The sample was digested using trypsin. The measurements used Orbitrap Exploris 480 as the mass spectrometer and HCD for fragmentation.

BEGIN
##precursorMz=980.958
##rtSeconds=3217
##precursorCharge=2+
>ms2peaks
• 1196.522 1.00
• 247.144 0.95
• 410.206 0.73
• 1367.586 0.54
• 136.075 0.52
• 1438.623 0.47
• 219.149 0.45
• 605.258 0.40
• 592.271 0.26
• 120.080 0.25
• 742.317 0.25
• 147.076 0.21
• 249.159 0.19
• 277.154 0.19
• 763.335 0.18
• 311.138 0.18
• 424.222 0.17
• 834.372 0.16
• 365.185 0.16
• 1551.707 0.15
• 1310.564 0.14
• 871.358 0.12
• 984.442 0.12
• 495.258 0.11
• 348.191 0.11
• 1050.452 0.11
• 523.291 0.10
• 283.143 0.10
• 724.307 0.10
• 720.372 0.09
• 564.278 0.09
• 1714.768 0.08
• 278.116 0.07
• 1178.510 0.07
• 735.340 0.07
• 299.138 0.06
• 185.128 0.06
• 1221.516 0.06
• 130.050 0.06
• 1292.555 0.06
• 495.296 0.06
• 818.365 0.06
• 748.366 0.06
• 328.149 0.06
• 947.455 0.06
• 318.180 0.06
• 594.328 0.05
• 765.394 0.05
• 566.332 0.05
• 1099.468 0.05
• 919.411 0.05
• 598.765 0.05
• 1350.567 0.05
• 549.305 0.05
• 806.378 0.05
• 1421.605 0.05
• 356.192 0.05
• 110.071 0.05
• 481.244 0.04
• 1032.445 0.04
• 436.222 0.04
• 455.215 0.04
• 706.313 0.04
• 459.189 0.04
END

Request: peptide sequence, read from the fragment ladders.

Precursor neutral mass is 1959.901 Da (m/z 980.958, charge state 2+).

The y ladder begins at 19.018 (water plus a proton) and is read from the C-terminus:
y1 147.076: +128.058 = Q
y2 278.116: +131.040 = M
y? 605.258: +327.142 = a gap that this step does not resolve
y? 742.317: +137.059 = H
y? 871.358: +129.041 = E
y? 984.442: +113.084 = L/I
y? 1099.468: +115.026 = D
y? 1196.522: +97.054 = P
y? 1310.564: +114.042 = N
y? 1367.586: +57.022 = G
y? 1438.623: +71.037 = A
y? 1551.707: +113.084 = L/I
y? 1714.768: +163.061 = Y
Intact peptide (MH+) less the final y ion: 246.14 = possibly F + V (order not shown)

b-ion series, N-terminus onward, starting at 1.007 (a proton):
b2 247.144: +246.137 = possibly F + V (order not shown)
b3 410.206: +163.062 = Y
b4 523.291: +113.085 = L/I
b5 594.328: +71.037 = A
b7 765.394: +171.066 = possibly G + N (order not shown)

Putting the steps together: <gap 246.137>YLAGNPDLEH<gap 327.142>MQ. This is not a full sequence. L = Leu or Ile.

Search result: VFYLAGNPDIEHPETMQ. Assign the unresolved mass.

246.137 Da is VF, whose residues add up to 246.137.
327.142 Da is PET, whose residues add up to 327.143.
Peptide mass: 1959.904 Da (calculated).

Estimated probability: 0.99
Assigned peaks:
110.071 H immonium
120.080 F immonium
130.050 y1-NH3
136.075 Y immonium
147.076 y1
185.128 int(LA)
219.149 a2
247.144 b2
249.159 int(YL-CO)
277.154 int(YL)
278.116 y2
283.143 int(FY-CO)
311.138 int(FY)
328.149 int(PET)
348.191 int(YLA)
356.192 int(LAGN)
410.206 b3
424.222 int(FYL)
455.215 int(PDIE)
459.189 int(PETM)
495.258 int(FYLA)
495.296 a4
523.291 b4
566.332 a5
592.271 int(PDIEH)
594.328 b5
598.765 y10++
605.258 y5
724.307 y6-H2O
742.317 y6
748.366 b7-NH3
765.394 b7
871.358 y7
984.442 y8
1099.468 y9
1178.510 y10-H2O
1196.522 y10
1292.555 y11-H2O
1310.564 y11
1350.567 y12-NH3
1367.586 y12
1421.605 y13-NH3
1438.623 y13
1551.707 y14
1714.768 y15